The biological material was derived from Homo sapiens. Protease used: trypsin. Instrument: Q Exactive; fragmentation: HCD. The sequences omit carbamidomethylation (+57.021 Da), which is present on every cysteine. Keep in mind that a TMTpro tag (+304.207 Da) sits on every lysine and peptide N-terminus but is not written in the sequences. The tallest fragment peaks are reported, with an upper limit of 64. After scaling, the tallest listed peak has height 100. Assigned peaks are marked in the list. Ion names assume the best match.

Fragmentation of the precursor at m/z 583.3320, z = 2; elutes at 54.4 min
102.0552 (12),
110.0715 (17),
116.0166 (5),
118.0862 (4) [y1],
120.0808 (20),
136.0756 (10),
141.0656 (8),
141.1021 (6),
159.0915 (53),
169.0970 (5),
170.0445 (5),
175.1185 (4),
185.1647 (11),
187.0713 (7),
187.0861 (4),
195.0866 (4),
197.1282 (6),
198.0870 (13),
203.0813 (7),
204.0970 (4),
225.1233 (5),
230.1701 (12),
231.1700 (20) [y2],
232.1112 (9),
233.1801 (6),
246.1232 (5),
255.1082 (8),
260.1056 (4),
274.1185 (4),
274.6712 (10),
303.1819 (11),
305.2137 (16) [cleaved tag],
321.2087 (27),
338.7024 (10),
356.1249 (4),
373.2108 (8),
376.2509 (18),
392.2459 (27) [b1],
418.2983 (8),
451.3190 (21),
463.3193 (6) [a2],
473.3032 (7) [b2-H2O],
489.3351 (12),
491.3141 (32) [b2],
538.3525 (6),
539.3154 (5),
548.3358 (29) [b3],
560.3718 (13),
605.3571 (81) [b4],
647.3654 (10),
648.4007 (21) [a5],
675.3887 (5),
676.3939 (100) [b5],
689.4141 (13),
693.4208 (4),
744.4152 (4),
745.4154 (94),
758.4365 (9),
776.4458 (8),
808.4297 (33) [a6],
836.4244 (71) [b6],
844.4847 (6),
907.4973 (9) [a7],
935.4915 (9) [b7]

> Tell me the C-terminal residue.
It is valine (V).

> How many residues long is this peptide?
It has 9 residues.

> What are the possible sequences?
1) SVGGACVLV, probability 0.99

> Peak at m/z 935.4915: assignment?
The ion at m/z 935.4915 is b7, corresponding to the first 7 residues (SVGGACV), charge 1+.

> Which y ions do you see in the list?
y1 and y2.

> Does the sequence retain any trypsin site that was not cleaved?
Count: 0.